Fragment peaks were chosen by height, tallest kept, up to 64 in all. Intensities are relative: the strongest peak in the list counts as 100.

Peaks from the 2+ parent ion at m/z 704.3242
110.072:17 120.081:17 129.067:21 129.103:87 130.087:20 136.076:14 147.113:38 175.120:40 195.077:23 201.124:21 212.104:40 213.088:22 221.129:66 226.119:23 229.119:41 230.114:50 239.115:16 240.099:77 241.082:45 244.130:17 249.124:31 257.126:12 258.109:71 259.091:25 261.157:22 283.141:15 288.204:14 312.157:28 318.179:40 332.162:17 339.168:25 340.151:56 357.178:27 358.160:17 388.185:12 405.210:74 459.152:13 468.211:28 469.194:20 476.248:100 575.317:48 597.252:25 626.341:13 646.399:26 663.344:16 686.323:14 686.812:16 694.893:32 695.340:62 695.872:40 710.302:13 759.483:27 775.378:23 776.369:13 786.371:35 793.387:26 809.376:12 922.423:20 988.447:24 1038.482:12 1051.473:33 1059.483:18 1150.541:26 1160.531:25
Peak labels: 147.113 is y1, 261.157 is y2, 318.179 is y3, 405.210 is y4, 476.248 is y5, 575.317 is y6, 793.387 is y7, 922.423 is y8, 1051.473 is y9, 1150.541 is y10, 258.109 is b2, 357.178 is b3, 129.103 is y1-18, 130.087 is y1-17, 244.130 is y2-17, 388.185 is y4-17, 775.378 is y7-18, 240.099 is b2-18, 241.082 is b2-17, 339.168 is b3-18, 340.151 is b3-17, 468.211 is b4-18, 469.194 is b4-17, 597.252 is b5-18, 230.114 is a2, 201.124 is internal EV-28, 229.119 is internal EV, 358.160 is internal EVE
Best match: QEVEEW[+31.9898]VASGNK
Confidence: strong, 90%
Not ruled out: nothing close
Modifications: dioxidation on W6; Elemental formula: C59H90N16O24; Monoisotopic mass: 1406.6314 Da; Share of listed intensity explained: 56%; Source protein: Bifunctional methylenetetrahydrofolate dehydrogenase/cyclohydrolase, mitochondrial (MTHFD2, P13995); Position in protein: 55-66; Order taken from the database: Q1-E2

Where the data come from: The sample derives from Homo sapiens. Digestion protease: trypsin. Peptides were fragmented with HCD and the spectra were recorded on Q Exactive.